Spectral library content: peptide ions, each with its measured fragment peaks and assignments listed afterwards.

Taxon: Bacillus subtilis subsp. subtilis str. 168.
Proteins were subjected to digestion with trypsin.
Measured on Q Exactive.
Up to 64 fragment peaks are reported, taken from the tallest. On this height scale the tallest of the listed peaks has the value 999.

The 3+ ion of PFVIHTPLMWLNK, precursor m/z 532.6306
{104.053, 115} "imm(M)"
{110.072, 765} "imm(H)"
{119.780, 56}
{120.081, 566} "imm(F)"
{129.102, 999} "y1-H2O"
{130.065, 60}
{130.086, 231} "y1-NH3"
{130.795, 57}
{135.258, 51}
{136.075, 102}
{147.113, 304} "y1"
{157.133, 176}
{159.092, 334} "imm(W)"
{165.600, 58}
{167.082, 298}
{183.149, 220} "internal-PL-CO"
{185.091, 93}
{185.127, 98}
{195.075, 124}
{211.144, 176} "internal-PL"
{215.138, 104}
{217.135, 427} "a2"
{226.118, 147}
{239.116, 91} "internal-HT"
{243.135, 125}
{244.130, 56} "y2-NH3"
{245.129, 377} "b2"
{251.150, 106} "internal-IH"
{261.156, 273} "y2"
{274.187, 128}
{314.173, 72}
{342.187, 77} "internal-PLM"
{344.197, 342} "b3"
{374.242, 91} "y3"
{402.245, 74}
{419.074, 57}
{560.310, 65}
{637.336, 80}
{691.354, 85} "y5"
{901.498, 151} "y7"
Conf.: very high, 99%